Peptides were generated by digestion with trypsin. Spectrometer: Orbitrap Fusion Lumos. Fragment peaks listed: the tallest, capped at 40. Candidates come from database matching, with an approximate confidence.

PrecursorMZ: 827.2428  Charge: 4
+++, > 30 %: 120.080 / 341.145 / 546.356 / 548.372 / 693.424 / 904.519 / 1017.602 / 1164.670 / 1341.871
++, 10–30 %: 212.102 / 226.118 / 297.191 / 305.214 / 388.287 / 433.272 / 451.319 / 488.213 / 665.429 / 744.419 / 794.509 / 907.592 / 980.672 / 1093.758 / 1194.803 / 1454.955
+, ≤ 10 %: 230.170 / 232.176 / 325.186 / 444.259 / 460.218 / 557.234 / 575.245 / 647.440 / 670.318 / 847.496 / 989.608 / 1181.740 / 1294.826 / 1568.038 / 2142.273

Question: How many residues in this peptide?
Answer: The peptide has 21 residues.

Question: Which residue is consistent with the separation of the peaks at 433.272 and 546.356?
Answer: Subtraction gives 113.084, which matches the residue mass of leucine or isoleucine (L/I) (113.084).

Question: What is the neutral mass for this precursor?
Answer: Subtract 1.00728 from the m/z and multiply the result by 4: 3304.942 Da.

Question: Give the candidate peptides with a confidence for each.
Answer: {"[TMTpro]-QLFPGGIFPQDFSILFTIK[TMTpro]PK[TMTpro]": 0.99}

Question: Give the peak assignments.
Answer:
b3: 693.42
y2: 548.37
b6: 904.52
b7: 1017.60
b8: 1164.67
b2: 546.36
y6: 1341.87
internal-PQD: 341.15
imm F: 120.08
y7: 1454.96
y3: 980.67
y1: 451.32
y5: 1194.80
b1: 433.27
a3: 665.43
internal-FPQD: 488.21
cleaved tag: 305.21
internal-PGG: 212.10
internal-PQ: 226.12
y4: 1093.76
internal-FTIK[TMTpro]: 794.51
a7: 989.61
internal-PGGI: 325.19
internal-TIK[TMTpro]: 647.44
b5: 847.50
internal-PQDFS: 575.25
y8: 1568.04
y13: 2142.27

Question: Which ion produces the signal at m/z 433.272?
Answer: Identity of m/z 433.272: b1 - the first residue (Q), charge 1+.

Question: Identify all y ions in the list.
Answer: y1, y2, y3, y4, y5, y6, y7, y8 and y13.

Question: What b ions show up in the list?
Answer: b1, b2, b3, b5, b6, b7 and b8.